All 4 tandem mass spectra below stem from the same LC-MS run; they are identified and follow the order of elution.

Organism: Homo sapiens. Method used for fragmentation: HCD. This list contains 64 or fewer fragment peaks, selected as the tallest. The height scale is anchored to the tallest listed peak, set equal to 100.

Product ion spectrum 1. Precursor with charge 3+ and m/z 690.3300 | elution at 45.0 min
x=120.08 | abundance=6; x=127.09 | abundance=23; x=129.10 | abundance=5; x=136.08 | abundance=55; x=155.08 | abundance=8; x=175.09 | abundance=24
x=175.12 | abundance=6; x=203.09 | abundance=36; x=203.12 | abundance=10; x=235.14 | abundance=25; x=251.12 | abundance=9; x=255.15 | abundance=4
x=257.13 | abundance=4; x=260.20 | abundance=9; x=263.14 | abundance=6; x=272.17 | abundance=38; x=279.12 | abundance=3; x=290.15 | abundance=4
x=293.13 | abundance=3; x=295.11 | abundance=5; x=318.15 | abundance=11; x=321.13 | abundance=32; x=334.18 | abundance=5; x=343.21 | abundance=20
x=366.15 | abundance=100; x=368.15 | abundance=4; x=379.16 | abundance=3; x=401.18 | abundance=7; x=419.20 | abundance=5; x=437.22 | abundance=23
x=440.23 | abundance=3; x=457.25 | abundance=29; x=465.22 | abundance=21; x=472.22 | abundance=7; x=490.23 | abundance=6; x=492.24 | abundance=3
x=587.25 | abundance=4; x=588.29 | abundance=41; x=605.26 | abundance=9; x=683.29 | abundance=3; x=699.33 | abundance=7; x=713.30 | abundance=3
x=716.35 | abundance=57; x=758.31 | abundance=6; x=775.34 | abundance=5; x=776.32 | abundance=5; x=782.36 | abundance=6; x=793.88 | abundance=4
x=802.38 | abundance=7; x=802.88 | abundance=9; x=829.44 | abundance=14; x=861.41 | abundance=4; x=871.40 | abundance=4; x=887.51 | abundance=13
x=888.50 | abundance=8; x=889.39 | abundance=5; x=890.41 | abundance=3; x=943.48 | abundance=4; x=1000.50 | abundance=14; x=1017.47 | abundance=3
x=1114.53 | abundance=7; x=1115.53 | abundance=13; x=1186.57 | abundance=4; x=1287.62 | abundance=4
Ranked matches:
  AMYVPGYTAN(+0.98)GNIQMNAPR 0.90
Bonds covered: 15 of 18
Residues whose order the peaks leave open: A1-M2, P5-Y7
Fragment ions:
x=120.08 | abundance=6 | label=n/a; x=127.09 | abundance=23 | label=int(PG-CO); x=129.10 | abundance=5 | label=n/a; x=136.08 | abundance=55 | label=imm(Y); x=155.08 | abundance=8 | label=int(PG); x=175.09 | abundance=24 | label=a2+
x=175.12 | abundance=6 | label=y1+; x=203.09 | abundance=36 | label=b2+; x=203.12 | abundance=10 | label=n/a; x=235.14 | abundance=25 | label=int(YV-CO); x=251.12 | abundance=9 | label=n/a; x=255.15 | abundance=4 | label=y2-NH3+
x=257.13 | abundance=4 | label=n/a; x=260.20 | abundance=9 | label=n/a; x=263.14 | abundance=6 | label=int(YV); x=272.17 | abundance=38 | label=y2+; x=279.12 | abundance=3 | label=n/a; x=290.15 | abundance=4 | label=n/a
x=293.13 | abundance=3 | label=n/a; x=295.11 | abundance=5 | label=int(MY); x=318.15 | abundance=11 | label=int(PGY); x=321.13 | abundance=32 | label=n/a; x=334.18 | abundance=5 | label=n/a; x=343.21 | abundance=20 | label=y3+
x=366.15 | abundance=100 | label=b3+; x=368.15 | abundance=4 | label=n/a; x=379.16 | abundance=3 | label=n/a; x=401.18 | abundance=7 | label=n/a; x=419.20 | abundance=5 | label=int(PGYT); x=437.22 | abundance=23 | label=a4+
x=440.23 | abundance=3 | label=y4-NH3+; x=457.25 | abundance=29 | label=y4+; x=465.22 | abundance=21 | label=b4+; x=472.22 | abundance=7 | label=n/a; x=490.23 | abundance=6 | label=int(PGYTA); x=492.24 | abundance=3 | label=y9-NH3++
x=587.25 | abundance=4 | label=n/a; x=588.29 | abundance=41 | label=y5+; x=605.26 | abundance=9 | label=int(PGYTAN(+0.98)); x=683.29 | abundance=3 | label=n/a; x=699.33 | abundance=7 | label=y6-NH3+; x=713.30 | abundance=3 | label=n/a
x=716.35 | abundance=57 | label=y6+; x=758.31 | abundance=6 | label=n/a; x=775.34 | abundance=5 | label=n/a; x=776.32 | abundance=5 | label=n/a; x=782.36 | abundance=6 | label=b7+; x=793.88 | abundance=4 | label=y15-H2O++
x=802.38 | abundance=7 | label=n/a; x=802.88 | abundance=9 | label=y15++; x=829.44 | abundance=14 | label=y7+; x=861.41 | abundance=4 | label=n/a; x=871.40 | abundance=4 | label=n/a; x=887.51 | abundance=13 | label=n/a
x=888.50 | abundance=8 | label=n/a; x=889.39 | abundance=5 | label=n/a; x=890.41 | abundance=3 | label=n/a; x=943.48 | abundance=4 | label=y8+; x=1000.50 | abundance=14 | label=y9+; x=1017.47 | abundance=3 | label=n/a
x=1114.53 | abundance=7 | label=n/a; x=1115.53 | abundance=13 | label=y10+; x=1186.57 | abundance=4 | label=y11+; x=1287.62 | abundance=4 | label=y12+

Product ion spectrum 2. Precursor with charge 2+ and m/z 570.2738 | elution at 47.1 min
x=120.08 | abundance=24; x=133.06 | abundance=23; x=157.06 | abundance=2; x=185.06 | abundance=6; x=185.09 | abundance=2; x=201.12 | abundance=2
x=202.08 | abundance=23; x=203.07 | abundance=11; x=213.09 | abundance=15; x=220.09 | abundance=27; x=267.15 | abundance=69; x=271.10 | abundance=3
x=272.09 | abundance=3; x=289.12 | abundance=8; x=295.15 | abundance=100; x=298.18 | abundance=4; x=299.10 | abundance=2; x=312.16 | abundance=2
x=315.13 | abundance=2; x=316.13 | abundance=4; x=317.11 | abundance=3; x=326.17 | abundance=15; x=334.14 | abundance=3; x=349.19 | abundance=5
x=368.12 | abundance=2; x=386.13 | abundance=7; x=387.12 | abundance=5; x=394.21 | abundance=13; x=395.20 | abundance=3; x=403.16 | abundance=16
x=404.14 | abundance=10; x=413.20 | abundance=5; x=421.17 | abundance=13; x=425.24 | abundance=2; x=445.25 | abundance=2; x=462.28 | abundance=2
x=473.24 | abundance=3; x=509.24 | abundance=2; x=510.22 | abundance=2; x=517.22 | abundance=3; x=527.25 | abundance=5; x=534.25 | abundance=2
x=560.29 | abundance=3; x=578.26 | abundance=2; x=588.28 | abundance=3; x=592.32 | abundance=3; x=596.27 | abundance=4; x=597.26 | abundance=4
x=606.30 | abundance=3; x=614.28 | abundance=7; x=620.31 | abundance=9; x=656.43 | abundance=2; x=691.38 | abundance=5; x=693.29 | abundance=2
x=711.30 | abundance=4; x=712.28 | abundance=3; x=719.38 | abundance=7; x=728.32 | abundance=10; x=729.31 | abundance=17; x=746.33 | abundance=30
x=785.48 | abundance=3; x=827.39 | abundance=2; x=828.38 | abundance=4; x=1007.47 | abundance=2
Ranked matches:
  FFVPDISNSN 0.99
Bonds covered: 7 of 9
Residues whose order the peaks leave open: P4-D5
Fragment ions:
x=120.08 | abundance=24 | label=imm(F); x=133.06 | abundance=23 | label=y1+; x=157.06 | abundance=2 | label=n/a; x=185.06 | abundance=6 | label=n/a; x=185.09 | abundance=2 | label=int(PD-CO); x=201.12 | abundance=2 | label=int(IS)
x=202.08 | abundance=23 | label=y2-H2O+; x=203.07 | abundance=11 | label=y2-NH3+; x=213.09 | abundance=15 | label=int(PD); x=220.09 | abundance=27 | label=y2+; x=267.15 | abundance=69 | label=a2+; x=271.10 | abundance=3 | label=int(SNS-H2O)
x=272.09 | abundance=3 | label=n/a; x=289.12 | abundance=8 | label=int(SNS); x=295.15 | abundance=100 | label=b2+; x=298.18 | abundance=4 | label=n/a; x=299.10 | abundance=2 | label=n/a; x=312.16 | abundance=2 | label=int(VPD)
x=315.13 | abundance=2 | label=n/a; x=316.13 | abundance=4 | label=y3-H2O+; x=317.11 | abundance=3 | label=y3-NH3+; x=326.17 | abundance=15 | label=int(PDI); x=334.14 | abundance=3 | label=y3+; x=349.19 | abundance=5 | label=n/a
x=368.12 | abundance=2 | label=n/a; x=386.13 | abundance=7 | label=n/a; x=387.12 | abundance=5 | label=n/a; x=394.21 | abundance=13 | label=b3+; x=395.20 | abundance=3 | label=n/a; x=403.16 | abundance=16 | label=y4-H2O+
x=404.14 | abundance=10 | label=y4-NH3+; x=413.20 | abundance=5 | label=int(PDIS); x=421.17 | abundance=13 | label=y4+; x=425.24 | abundance=2 | label=int(VPDI); x=445.25 | abundance=2 | label=n/a; x=462.28 | abundance=2 | label=n/a
x=473.24 | abundance=3 | label=n/a; x=509.24 | abundance=2 | label=n/a; x=510.22 | abundance=2 | label=n/a; x=517.22 | abundance=3 | label=y5-NH3+; x=527.25 | abundance=5 | label=int(PDISN); x=534.25 | abundance=2 | label=y5+
x=560.29 | abundance=3 | label=n/a; x=578.26 | abundance=2 | label=n/a; x=588.28 | abundance=3 | label=b5-H2O+; x=592.32 | abundance=3 | label=n/a; x=596.27 | abundance=4 | label=n/a; x=597.26 | abundance=4 | label=n/a
x=606.30 | abundance=3 | label=b5+; x=614.28 | abundance=7 | label=int(PDISNS); x=620.31 | abundance=9 | label=n/a; x=656.43 | abundance=2 | label=n/a; x=691.38 | abundance=5 | label=a6+; x=693.29 | abundance=2 | label=n/a
x=711.30 | abundance=4 | label=n/a; x=712.28 | abundance=3 | label=n/a; x=719.38 | abundance=7 | label=b6+; x=728.32 | abundance=10 | label=y7-H2O+; x=729.31 | abundance=17 | label=y7-NH3+; x=746.33 | abundance=30 | label=y7+
x=785.48 | abundance=3 | label=n/a; x=827.39 | abundance=2 | label=y8-H2O+; x=828.38 | abundance=4 | label=y8-NH3+; x=1007.47 | abundance=2 | label=n/a

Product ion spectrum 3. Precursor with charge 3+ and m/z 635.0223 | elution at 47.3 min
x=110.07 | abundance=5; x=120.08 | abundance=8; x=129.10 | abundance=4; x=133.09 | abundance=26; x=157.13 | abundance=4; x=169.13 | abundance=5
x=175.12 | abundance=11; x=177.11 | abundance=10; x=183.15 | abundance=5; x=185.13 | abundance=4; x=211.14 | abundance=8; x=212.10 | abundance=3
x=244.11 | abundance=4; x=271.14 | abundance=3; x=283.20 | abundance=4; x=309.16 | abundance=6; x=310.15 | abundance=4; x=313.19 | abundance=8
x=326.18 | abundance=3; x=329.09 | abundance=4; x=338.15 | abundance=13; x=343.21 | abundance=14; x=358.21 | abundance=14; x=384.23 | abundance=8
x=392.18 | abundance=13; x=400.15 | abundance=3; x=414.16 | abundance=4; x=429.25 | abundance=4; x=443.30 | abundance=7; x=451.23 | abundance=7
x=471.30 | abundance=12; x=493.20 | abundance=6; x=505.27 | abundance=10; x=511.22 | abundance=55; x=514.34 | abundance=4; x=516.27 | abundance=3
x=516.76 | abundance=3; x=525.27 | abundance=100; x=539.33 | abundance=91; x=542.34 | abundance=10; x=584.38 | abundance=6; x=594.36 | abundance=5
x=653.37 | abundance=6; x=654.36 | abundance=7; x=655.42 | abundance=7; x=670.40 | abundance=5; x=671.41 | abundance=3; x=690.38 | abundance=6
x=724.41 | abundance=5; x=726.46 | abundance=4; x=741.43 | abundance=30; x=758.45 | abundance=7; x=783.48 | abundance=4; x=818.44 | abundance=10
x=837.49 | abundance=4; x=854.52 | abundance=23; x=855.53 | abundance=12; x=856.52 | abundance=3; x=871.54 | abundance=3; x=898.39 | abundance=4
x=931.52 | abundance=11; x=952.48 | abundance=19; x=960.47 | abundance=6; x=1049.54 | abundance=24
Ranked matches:
  IAQAPLFIPPNSDPVPAR 0.99
Bonds covered: 11 of 17
Residues whose order the peaks leave open: I1-A2, P5-L6, P10-S12, P14-V15, P16-A17
Fragment ions:
x=110.07 | abundance=5 | label=n/a; x=120.08 | abundance=8 | label=imm(F); x=129.10 | abundance=4 | label=n/a; x=133.09 | abundance=26 | label=n/a; x=157.13 | abundance=4 | label=a2+; x=169.13 | abundance=5 | label=n/a
x=175.12 | abundance=11 | label=y1+; x=177.11 | abundance=10 | label=n/a; x=183.15 | abundance=5 | label=int(PL-CO); x=185.13 | abundance=4 | label=b2+; x=211.14 | abundance=8 | label=int(PL); x=212.10 | abundance=3 | label=int(PN)
x=244.11 | abundance=4 | label=n/a; x=271.14 | abundance=3 | label=int(AQA); x=283.20 | abundance=4 | label=n/a; x=309.16 | abundance=6 | label=int(PPN); x=310.15 | abundance=4 | label=n/a; x=313.19 | abundance=8 | label=b3+
x=326.18 | abundance=3 | label=y3-NH3+; x=329.09 | abundance=4 | label=n/a; x=338.15 | abundance=13 | label=n/a; x=343.21 | abundance=14 | label=y3+; x=358.21 | abundance=14 | label=int(PLF); x=384.23 | abundance=8 | label=b4+
x=392.18 | abundance=13 | label=n/a; x=400.15 | abundance=3 | label=n/a; x=414.16 | abundance=4 | label=n/a; x=429.25 | abundance=4 | label=int(APLF); x=443.30 | abundance=7 | label=n/a; x=451.23 | abundance=7 | label=n/a
x=471.30 | abundance=12 | label=int(PLFI); x=493.20 | abundance=6 | label=n/a; x=505.27 | abundance=10 | label=n/a; x=511.22 | abundance=55 | label=int(PPNSD); x=514.34 | abundance=4 | label=n/a; x=516.27 | abundance=3 | label=y10-H2O++
x=516.76 | abundance=3 | label=y10-NH3++; x=525.27 | abundance=100 | label=y10++; x=539.33 | abundance=91 | label=y5+; x=542.34 | abundance=10 | label=n/a; x=584.38 | abundance=6 | label=n/a; x=594.36 | abundance=5 | label=b6+
x=653.37 | abundance=6 | label=n/a; x=654.36 | abundance=7 | label=y6+; x=655.42 | abundance=7 | label=n/a; x=670.40 | abundance=5 | label=n/a; x=671.41 | abundance=3 | label=n/a; x=690.38 | abundance=6 | label=n/a
x=724.41 | abundance=5 | label=b7-NH3+; x=726.46 | abundance=4 | label=n/a; x=741.43 | abundance=30 | label=b7+; x=758.45 | abundance=7 | label=n/a; x=783.48 | abundance=4 | label=n/a; x=818.44 | abundance=10 | label=n/a
x=837.49 | abundance=4 | label=b8-NH3+; x=854.52 | abundance=23 | label=b8+; x=855.53 | abundance=12 | label=n/a; x=856.52 | abundance=3 | label=n/a; x=871.54 | abundance=3 | label=n/a; x=898.39 | abundance=4 | label=n/a
x=931.52 | abundance=11 | label=n/a; x=952.48 | abundance=19 | label=y9+; x=960.47 | abundance=6 | label=n/a; x=1049.54 | abundance=24 | label=y10+

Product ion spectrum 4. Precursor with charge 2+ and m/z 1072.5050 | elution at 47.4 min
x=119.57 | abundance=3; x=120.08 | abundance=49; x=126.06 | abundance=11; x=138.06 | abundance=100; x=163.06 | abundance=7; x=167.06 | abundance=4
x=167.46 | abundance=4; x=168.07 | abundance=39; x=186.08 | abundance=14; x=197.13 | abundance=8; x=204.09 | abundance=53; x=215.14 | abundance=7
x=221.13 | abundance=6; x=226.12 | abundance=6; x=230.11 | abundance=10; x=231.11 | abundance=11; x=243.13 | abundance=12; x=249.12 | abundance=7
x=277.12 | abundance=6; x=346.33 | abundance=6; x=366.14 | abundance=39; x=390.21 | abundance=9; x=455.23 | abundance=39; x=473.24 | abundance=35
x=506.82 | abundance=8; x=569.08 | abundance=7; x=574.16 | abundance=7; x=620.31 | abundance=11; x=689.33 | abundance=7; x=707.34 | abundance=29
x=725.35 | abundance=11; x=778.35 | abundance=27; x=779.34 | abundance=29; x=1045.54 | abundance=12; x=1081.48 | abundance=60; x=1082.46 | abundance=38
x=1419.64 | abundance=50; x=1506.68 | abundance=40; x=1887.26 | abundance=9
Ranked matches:
  EIFTFSPQISTN(+0.98)GPEHQPN 0.85
Bonds covered: 6 of 18
Residues whose order the peaks leave open: E1-I2, T4-F5, P7-N12, G13-Q17, P18-N19
Fragment ions:
x=119.57 | abundance=3 | label=n/a; x=120.08 | abundance=49 | label=imm(F); x=126.06 | abundance=11 | label=n/a; x=138.06 | abundance=100 | label=n/a; x=163.06 | abundance=7 | label=n/a; x=167.06 | abundance=4 | label=n/a
x=167.46 | abundance=4 | label=n/a; x=168.07 | abundance=39 | label=n/a; x=186.08 | abundance=14 | label=n/a; x=197.13 | abundance=8 | label=n/a; x=204.09 | abundance=53 | label=n/a; x=215.14 | abundance=7 | label=a2+
x=221.13 | abundance=6 | label=n/a; x=226.12 | abundance=6 | label=n/a; x=230.11 | abundance=10 | label=y2+; x=231.11 | abundance=11 | label=n/a; x=243.13 | abundance=12 | label=b2+; x=249.12 | abundance=7 | label=n/a
x=277.12 | abundance=6 | label=n/a; x=346.33 | abundance=6 | label=n/a; x=366.14 | abundance=39 | label=n/a; x=390.21 | abundance=9 | label=b3+; x=455.23 | abundance=39 | label=n/a; x=473.24 | abundance=35 | label=b4-H2O+
x=506.82 | abundance=8 | label=n/a; x=569.08 | abundance=7 | label=n/a; x=574.16 | abundance=7 | label=n/a; x=620.31 | abundance=11 | label=b5-H2O+; x=689.33 | abundance=7 | label=n/a; x=707.34 | abundance=29 | label=b6-H2O+
x=725.35 | abundance=11 | label=b6+; x=778.35 | abundance=27 | label=y7+; x=779.34 | abundance=29 | label=n/a; x=1045.54 | abundance=12 | label=b9-H2O+; x=1081.48 | abundance=60 | label=n/a; x=1082.46 | abundance=38 | label=n/a
x=1419.64 | abundance=50 | label=y13+; x=1506.68 | abundance=40 | label=y14+; x=1887.26 | abundance=9 | label=n/a